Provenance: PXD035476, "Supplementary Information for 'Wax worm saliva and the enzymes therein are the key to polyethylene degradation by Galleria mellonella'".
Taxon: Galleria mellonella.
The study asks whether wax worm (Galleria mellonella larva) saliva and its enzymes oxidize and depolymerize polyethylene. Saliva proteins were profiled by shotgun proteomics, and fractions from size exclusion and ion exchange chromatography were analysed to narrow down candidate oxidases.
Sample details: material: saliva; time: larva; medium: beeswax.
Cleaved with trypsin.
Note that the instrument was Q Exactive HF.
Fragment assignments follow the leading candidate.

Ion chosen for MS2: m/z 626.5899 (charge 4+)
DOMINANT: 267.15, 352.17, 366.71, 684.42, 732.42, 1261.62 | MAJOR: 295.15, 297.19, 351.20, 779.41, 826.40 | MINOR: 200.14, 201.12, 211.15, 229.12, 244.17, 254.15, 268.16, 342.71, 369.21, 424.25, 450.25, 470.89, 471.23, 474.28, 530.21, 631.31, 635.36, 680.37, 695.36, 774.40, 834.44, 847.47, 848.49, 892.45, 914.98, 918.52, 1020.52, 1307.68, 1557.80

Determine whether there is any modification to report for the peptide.
Yes, list carbamidomethylation on K19.

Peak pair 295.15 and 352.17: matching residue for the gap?
The distance between the peaks is 57.02, which fits the residue mass of glycine (G), 57.02.

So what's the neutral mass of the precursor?
By the relation M = (m/z − 1.00728) × 4, M is 2502.330 Da.

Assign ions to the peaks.
450.25 [y3+ +QFR], 635.36 [y4+ +K(+57.02)], 366.71 [y5++ +P], 1261.62 [y10+], 631.31 [y10++], 695.36 [y11++ +K], 1557.80 [y13+ +PA], 779.41 [y13++], 914.98 [y16++ +GTI], 680.37 [y18+++ +PL], 295.15 [b2+ +FF], 352.17 [b3+ +G], 267.15 [a2+], 200.14 [internal AK], 211.15 [internal LP], 268.16 [internal GLP], 297.19 [internal PAK], 369.21 [internal PLGT], 530.21 [internal PSTED]

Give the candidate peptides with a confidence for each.
FFGLPLGTIPAKPSTEDPK(+57.02)QFR (0.90)

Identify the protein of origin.
Transferrin (LOC113509694, Q6UQ29), residues 246 to 267.